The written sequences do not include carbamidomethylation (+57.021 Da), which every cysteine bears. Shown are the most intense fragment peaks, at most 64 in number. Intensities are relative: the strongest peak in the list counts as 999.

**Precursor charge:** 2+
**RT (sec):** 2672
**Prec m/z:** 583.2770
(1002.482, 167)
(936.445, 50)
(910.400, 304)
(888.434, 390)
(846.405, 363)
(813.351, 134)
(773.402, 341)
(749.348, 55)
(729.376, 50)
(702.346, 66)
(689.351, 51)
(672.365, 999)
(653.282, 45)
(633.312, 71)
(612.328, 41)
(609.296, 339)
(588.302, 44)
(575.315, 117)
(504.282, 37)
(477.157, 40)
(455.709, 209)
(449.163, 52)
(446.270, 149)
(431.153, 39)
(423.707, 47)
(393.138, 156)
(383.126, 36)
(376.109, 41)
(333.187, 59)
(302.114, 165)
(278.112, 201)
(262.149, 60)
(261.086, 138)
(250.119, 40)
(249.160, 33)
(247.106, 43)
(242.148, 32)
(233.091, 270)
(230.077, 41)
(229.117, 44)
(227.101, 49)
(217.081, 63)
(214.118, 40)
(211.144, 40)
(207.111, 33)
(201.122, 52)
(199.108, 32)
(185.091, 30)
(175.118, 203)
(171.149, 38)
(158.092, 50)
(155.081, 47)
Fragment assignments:
ion	m/z
y1 +R	175.118
y2 +S	262.149
y3 +A	333.187
y4 +L	446.270
y5 +E	575.315
y6 +P	672.365
y8 +DT	888.434
y9 +N	1002.482
b2 +YN	278.112
b3 +D	393.138
y1-NH3	158.092
b2-NH3	261.086
b3-NH3	376.109
b4-NH3	477.157
a2	250.119
int(TP)	199.108
int(DT)	217.081
int(PE)	227.101
int(ND)	230.077
Best candidate: YNDTPELASR - 99%
Explained intensity: 48%
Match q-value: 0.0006
Measured neutral mass: 1164.539 Da
Order taken from the database: none

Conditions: Cleaved with trypsin. Recorded on Q Exactive.